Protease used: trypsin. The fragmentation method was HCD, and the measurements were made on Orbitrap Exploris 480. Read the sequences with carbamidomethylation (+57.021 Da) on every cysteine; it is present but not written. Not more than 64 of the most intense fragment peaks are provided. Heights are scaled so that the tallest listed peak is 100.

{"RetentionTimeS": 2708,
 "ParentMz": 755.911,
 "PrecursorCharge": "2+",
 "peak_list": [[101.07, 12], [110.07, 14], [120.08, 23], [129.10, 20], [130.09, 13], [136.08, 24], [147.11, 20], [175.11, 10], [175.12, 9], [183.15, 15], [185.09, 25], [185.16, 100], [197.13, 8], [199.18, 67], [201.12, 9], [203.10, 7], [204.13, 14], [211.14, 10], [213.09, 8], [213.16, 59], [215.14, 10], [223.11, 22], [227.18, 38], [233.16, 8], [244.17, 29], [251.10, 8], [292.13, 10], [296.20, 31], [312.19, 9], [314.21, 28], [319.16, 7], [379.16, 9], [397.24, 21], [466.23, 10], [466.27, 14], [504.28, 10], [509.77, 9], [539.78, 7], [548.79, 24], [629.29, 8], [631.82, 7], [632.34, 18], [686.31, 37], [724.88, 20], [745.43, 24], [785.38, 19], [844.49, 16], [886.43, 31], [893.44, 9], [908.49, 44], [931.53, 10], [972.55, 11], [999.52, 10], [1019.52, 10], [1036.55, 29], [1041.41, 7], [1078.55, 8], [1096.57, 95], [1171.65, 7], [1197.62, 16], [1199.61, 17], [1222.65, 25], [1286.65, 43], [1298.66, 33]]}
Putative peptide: VITTPLTVGYFDGK
ID confidence: 0.99
Alternatives: none close
Monoisotopic mass: 1509.8079 Da; Intensity explained: 58%; Backbone bonds with an ion: 12 of 13
Matched peaks: 120.08 [imm F]; 129.10 [y1-H2O]; 130.09 [y1-NH3]; 136.08 [imm Y]; 147.11 [y1]; 175.11 [internal-TT-CO]; 183.15 [internal-PL-CO]; 185.09 [internal-TT-H2O]; 185.16 [a2]; 197.13 [internal-IT-H2O]; 201.12 [internal-TV]; 203.10 [internal-TT]; 204.13 [y2]; 211.14 [internal-PL]; 213.16 [b2]; 215.14 [internal-IT]; 296.20 [b3-H2O]; 312.19 [internal-TPL]; 314.21 [b3]; 319.16 [y3]; 397.24 [b4-H2O]; 466.23 [y4]; 539.78 [y10-H2O^2+]; 548.79 [y10^2+]; 629.29 [y5]; 686.31 [y6]; 785.38 [y7]; 886.43 [y8]; 999.52 [y9]; 1078.55 [y10-H2O]; 1096.57 [y10]; 1197.62 [y11]; 1298.66 [y12]